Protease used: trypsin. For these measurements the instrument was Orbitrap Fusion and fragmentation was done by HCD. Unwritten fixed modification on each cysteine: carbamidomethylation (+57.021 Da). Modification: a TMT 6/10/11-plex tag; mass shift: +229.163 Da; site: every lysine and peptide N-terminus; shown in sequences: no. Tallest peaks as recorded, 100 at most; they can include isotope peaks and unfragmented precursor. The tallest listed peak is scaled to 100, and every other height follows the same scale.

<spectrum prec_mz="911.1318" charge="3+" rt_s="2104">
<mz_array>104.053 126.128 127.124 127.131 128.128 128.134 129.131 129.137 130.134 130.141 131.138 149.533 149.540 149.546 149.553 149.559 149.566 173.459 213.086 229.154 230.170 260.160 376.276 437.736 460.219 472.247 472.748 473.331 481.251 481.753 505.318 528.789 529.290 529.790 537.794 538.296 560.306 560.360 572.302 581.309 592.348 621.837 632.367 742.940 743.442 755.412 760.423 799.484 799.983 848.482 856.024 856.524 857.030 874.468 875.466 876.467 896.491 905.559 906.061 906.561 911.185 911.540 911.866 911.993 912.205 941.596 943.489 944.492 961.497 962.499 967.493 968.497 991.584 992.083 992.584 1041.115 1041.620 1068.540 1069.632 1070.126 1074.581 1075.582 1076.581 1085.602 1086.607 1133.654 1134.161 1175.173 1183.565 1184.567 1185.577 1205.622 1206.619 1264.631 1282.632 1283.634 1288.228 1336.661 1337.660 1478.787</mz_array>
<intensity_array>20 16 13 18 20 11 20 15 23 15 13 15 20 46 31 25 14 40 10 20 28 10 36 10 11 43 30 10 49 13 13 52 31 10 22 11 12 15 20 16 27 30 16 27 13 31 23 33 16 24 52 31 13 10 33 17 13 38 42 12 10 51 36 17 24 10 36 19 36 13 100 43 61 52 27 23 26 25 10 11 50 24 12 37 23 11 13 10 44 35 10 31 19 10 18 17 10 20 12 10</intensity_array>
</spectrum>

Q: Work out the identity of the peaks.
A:
ion	m/z
y1	376.276
y2	505.318
y3	592.348
y4	755.412
y6	967.493
y7	1068.540
y8	1183.565
y9	1282.632
b4	632.367
b5	760.423
b6	874.468
b7	961.497
b8	1074.581
b9	1205.622
b10	1336.661
y9-H2O	1264.631
b7-H2O	943.489
a3	473.331
M immonium	104.053
whole tag	230.170
reporter	126.128
reporter	127.124
reporter	127.131
reporter	128.128
reporter	128.134
reporter	129.131
reporter	129.137
reporter	130.134
reporter	130.141
reporter	131.138
b7-H2O M+1	944.492
b7 M+1	962.499
y6 M+1	968.497
b8 M+1	1075.582
b8 M+2	1076.581
y8 M+1	1184.567
y8 M+2	1185.577
b9 M+1	1206.619
y9 M+1	1283.634
b10 M+1	1337.660

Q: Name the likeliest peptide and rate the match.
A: LTGMQNSLMMLVDTPDYSEK (0.99)

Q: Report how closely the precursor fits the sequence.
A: With a calculated m/z of 911.1301, the error comes to +1.9 ppm.